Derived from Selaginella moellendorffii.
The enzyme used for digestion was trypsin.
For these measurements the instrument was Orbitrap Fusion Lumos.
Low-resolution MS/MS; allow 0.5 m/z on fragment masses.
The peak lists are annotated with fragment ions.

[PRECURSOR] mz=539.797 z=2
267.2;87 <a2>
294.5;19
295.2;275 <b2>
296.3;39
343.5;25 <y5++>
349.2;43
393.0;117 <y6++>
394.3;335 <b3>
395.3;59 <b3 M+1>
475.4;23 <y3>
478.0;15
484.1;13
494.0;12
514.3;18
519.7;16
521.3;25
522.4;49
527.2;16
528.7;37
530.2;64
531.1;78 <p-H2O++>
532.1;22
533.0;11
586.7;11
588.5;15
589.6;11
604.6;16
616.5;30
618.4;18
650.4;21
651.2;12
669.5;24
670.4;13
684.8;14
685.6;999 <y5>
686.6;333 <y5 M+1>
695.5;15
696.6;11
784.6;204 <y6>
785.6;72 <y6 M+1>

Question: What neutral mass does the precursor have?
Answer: It comes to 1077.579 Da, via (m/z − 1.00728) × 2.

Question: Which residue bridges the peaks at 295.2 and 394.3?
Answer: Gap 99.1: valine (V), residue mass 99.1.

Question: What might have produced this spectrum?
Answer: FFVPLWNR - 98%

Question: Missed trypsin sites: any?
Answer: No site was missed.